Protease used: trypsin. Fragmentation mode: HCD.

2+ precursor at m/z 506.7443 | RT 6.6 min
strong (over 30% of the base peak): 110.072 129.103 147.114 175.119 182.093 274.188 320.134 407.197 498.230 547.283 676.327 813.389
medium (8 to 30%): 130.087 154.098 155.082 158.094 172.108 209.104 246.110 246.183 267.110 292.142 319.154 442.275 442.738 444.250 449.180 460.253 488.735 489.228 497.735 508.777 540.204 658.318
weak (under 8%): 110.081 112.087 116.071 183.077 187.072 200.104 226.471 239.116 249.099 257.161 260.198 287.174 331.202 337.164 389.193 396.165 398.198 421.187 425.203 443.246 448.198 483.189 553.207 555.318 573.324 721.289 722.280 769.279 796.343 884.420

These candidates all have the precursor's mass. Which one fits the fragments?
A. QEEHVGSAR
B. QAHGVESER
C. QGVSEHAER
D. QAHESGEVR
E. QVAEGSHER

D. Count of matched b and y ions: 2 for A, 7 for B, 2 for C, 10 for D and 2 for E.

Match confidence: firm, 99%
Fragment annotation:
  175.119 y1
  274.188 y2
  460.253 y4
  547.283 y5
  676.327 y6
  813.389 y7
  407.197 y7^2+
  884.420 y8
  200.104 b2
  337.164 b3
  158.094 y1-NH3
  257.161 y2-NH3
  658.318 y6-H2O
  182.093 b2-H2O
  183.077 b2-NH3
  319.154 b3-H2O
  320.134 b3-NH3
  448.198 b4-H2O
  449.180 b4-NH3
  721.289 b7-H2O
  722.280 b7-NH3
  172.108 a2
  497.735 precursor-H2O^2+
  498.230 precursor-NH3^2+
  187.072 int GE
  209.104 int AH
  239.116 int HE-CO
  249.099 int HE-H2O
  267.110 int HE
  110.072 imm H
  112.087 imm R-NH3